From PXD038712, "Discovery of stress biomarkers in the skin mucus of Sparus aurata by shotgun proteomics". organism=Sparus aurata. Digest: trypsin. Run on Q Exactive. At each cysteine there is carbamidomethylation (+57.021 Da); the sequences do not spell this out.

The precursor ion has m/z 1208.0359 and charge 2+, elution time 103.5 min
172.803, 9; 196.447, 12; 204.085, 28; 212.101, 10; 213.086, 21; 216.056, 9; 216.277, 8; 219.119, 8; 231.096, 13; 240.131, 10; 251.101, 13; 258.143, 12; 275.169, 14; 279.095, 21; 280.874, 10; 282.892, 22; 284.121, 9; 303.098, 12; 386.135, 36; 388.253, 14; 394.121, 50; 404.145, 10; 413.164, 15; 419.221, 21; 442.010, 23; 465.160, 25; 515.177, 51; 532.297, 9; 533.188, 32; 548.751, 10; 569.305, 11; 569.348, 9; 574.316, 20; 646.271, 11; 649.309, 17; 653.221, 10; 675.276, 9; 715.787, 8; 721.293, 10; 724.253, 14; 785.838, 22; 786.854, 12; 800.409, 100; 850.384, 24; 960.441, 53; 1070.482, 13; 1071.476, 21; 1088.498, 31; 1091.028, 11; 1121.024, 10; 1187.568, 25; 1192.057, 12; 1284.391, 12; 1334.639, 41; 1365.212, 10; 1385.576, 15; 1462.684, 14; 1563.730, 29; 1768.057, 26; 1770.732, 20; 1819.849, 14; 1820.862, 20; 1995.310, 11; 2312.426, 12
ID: DYDAMGAQTQFVQCPEGELQK
Assignment confidence: almost certain
Modified residues: only the fixed ones | Theoretical neutral mass: 2414.0519 Da | Error: +2.2 ppm | Intensity explained: 48% | Bond coverage: 16 of 20 | Taxon: Sparus aurata
What each peak is:
y7	800.41
y8	960.44
b3	394.12
y11	1334.64
y9	1088.50
y13	1563.73
y10	1187.57
b4	465.16
b2	279.10
y9-NH3	1071.48
y5	574.32
y16+i	1820.86
int(PEGE)	413.16
y2	275.17
y16	1819.85
y12	1462.68
y3	388.25
b7	724.25
y9-H2O	1070.48
a2	251.10
y2-NH3	258.14
b6	653.22
int(PEG)	284.12